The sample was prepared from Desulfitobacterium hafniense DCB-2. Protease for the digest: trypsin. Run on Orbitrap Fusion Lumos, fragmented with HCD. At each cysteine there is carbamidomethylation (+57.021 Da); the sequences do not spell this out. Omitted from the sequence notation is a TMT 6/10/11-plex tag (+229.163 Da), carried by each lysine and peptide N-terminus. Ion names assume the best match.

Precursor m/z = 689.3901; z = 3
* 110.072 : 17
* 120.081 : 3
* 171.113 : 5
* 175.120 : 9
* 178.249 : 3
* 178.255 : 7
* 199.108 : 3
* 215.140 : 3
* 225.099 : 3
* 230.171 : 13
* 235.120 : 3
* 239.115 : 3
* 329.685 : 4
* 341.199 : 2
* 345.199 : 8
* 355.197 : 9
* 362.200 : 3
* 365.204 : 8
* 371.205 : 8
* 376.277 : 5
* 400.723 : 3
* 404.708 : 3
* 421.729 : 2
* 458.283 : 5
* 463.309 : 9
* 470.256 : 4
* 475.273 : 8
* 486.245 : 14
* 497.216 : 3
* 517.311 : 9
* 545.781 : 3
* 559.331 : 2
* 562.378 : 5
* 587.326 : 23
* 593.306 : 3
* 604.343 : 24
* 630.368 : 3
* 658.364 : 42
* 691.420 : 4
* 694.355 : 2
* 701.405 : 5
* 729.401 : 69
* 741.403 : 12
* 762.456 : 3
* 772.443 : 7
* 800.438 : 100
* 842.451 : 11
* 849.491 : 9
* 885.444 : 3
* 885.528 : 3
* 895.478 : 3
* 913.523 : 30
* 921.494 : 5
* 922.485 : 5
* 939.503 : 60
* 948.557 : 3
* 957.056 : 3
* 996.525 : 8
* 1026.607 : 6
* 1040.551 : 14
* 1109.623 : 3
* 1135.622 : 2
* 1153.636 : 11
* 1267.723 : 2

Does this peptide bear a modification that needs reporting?
None.

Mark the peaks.
175.12	y_1 +R
517.31	y_5
604.34	y_6 +S
741.40	y_7 +H
371.21	y_7^2+
842.45	y_8 +T
421.73	y_8^2+
939.50	y_9 +P
470.26	y_9^2+
1040.55	y_10 +T
1153.64	y_11 +L
345.20	b_1 +D
458.28	b_2 +L
587.33	b_3 +E
658.36	b_4 +A
729.40	b_5 +A
800.44	b_6 +A
913.52	b_7 +I
1026.61	b_8 +L
362.20	y_7-18^2+
921.49	y_9-18
922.49	y_9-17
1135.62	y_11-18
559.33	a_3
630.37	a_4
701.41	a_5
772.44	a_6
885.53	a_7
171.11	internal GL
199.11	internal TP
215.14	internal LT
225.10	internal HS
239.12	internal TH
593.31	internal PTHSGL
110.07	imm. H
230.17	whole tag

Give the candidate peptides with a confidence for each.
DLEAAAILTPTHSGLTAR [secure]

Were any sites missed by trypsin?
Zero missed sites.